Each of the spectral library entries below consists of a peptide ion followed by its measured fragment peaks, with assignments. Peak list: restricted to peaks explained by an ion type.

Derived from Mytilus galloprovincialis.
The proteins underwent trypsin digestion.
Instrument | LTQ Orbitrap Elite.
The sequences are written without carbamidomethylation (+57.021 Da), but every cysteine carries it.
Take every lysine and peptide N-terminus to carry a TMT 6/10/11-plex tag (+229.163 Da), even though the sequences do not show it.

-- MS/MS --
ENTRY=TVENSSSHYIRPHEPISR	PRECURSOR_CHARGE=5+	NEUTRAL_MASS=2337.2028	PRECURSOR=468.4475
102.054;53.9 [Imm-E]
110.071;100.0 [Imm-H]
136.075;12.0 [Imm-Y]
175.118;30.2 [y(1)]
230.170;70.1 [tag ion]
262.151;17.2 [y(2)]
303.223;37.5 [a(1)]
331.218;87.4 [b(1)]
402.290;31.6 [a(2)]
430.287;84.3 [b(2)]
472.286;54.3 [y(4)]
559.329;34.6 [b(3)]
601.330;24.5 [y(5)]
673.372;16.0 [b(4)]
738.393;24.6 [y(6)]
835.438;17.5 [y(7)]
Match confidence: 99%

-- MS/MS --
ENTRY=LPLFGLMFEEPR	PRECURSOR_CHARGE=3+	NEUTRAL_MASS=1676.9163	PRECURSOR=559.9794
104.053;21.6 [Imm-M]
120.081;90.7 [Imm-F]
158.092;6.8 [y(1)-NH3]
175.119;13.5 [y(1)]
230.170;27.9 [tag ion]
255.146;19.4 [y(2)-NH3]
272.172;57.4 [y(2)]
277.119;6.3 [internal FE]
315.260;15.7 [a(1)]
343.254;76.2 [b(1)]
401.214;6.8 [y(3)]
440.309;13.2 [b(2)]
525.395;11.7 [a(3)]
530.256;23.6 [y(4)]
553.392;91.3 [b(3)]
672.464;6.5 [a(4)]
677.327;72.1 [y(5)]
700.460;15.9 [b(4)]
757.480;100.0 [b(5)]
808.365;58.5 [y(6)]
842.570;17.1 [a(6)]
870.565;21.2 [b(6)]
Match confidence: 99%

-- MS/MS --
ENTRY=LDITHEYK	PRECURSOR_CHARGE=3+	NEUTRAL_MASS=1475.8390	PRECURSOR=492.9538
102.055;2.4 [Imm-E]
110.071;100.0 [Imm-H]
136.076;5.5 [Imm-Y]
230.170;23.1 [tag ion]
239.114;4.2 [internal TH]
343.255;6.7 [b(1)]
376.276;23.0 [y(1)]
458.281;53.1 [b(2)]
539.339;45.2 [y(2)]
543.369;7.8 [a(3)]
571.364;26.0 [b(3)]
644.416;8.6 [a(4)]
650.368;5.2 [y(3)-H2O]
654.401;14.9 [b(4)-H2O]
668.382;44.6 [y(3)]
672.414;44.2 [b(4)]
805.440;5.6 [y(4)]
Match confidence: 99%

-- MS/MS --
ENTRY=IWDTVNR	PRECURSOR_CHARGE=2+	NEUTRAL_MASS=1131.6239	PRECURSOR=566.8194
175.118;62.9 [y(1)]
230.170;100.0 [tag ion]
272.135;33.9 [y(2)-NH3]
289.161;13.1 [y(2)]
315.259;35.3 [a(1)]
343.253;46.1 [b(1)]
403.160;11.6 [internal WDT]
489.277;88.6 [y(4)]
529.330;17.9 [b(2)]
604.305;29.4 [y(5)]
644.360;94.9 [b(3)]
717.411;12.2 [a(4)]
745.407;62.5 [b(4)]
773.352;10.2 [y(6)-NH3]
790.383;59.4 [y(6)]
816.476;10.8 [a(5)]
844.473;15.6 [b(5)]
Match confidence: 99%

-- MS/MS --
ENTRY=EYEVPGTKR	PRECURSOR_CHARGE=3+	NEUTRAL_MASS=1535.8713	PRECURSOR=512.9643
102.055;11.0 [Imm-E]
136.076;17.2 [Imm-Y]
158.093;4.5 [y(1)-NH3]
175.119;33.5 [y(1)]
230.170;100.0 [tag ion]
331.219;7.5 [a(1)]
359.213;20.6 [b(1)]
515.351;5.8 [y(2)-NH3]
522.277;27.4 [b(2)]
616.401;4.6 [y(3)-NH3]
623.324;23.7 [a(3)]
651.320;88.9 [b(3)]
673.421;14.1 [y(4)-NH3]
722.396;7.3 [a(4)]
750.387;27.4 [b(4)]
770.473;39.3 [y(5)-NH3]
787.500;46.6 [y(5)]
886.569;5.8 [y(6)]
1015.603;3.9 [y(7)]
1178.670;9.5 [y(8)]
Match confidence: 99%

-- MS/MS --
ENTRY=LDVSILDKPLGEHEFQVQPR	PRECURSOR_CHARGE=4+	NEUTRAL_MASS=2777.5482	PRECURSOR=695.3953
110.071;89.4 [Imm-H]
120.081;11.4 [Imm-F]
175.119;8.3 [y(1)]
230.170;63.6 [tag ion]
255.144;17.1 [y(2)-NH3]
267.108;6.4 [internal EH]
272.171;14.3 [y(2)]
276.134;5.1 [internal FQ]
315.259;4.8 [a(1)]
343.255;10.7 [b(1)]
400.228;5.9 [y(3)]
458.280;40.6 [b(2)]
499.297;22.5 [y(4)]
557.350;24.2 [b(3)]
586.376;9.6 [internal LDK]
626.370;16.9 [b(4)-H2O]
627.356;32.6 [y(5)]
644.381;54.8 [b(4)]
739.455;10.8 [b(5)-H2O]
757.464;29.7 [b(5)]
774.425;100.0 [y(6)]
870.018;10.0 [b(12)^2+]
885.454;8.8 [y(7)-H2O]
903.465;98.3 [y(7)]
985.575;51.2 [b(7)]
1040.522;21.9 [y(8)]
1169.559;9.5 [y(9)]
1226.588;23.3 [y(10)]
1339.660;11.6 [y(11)]
1342.838;14.2 [b(8)]
1436.732;18.7 [y(12)]
Match confidence: 99%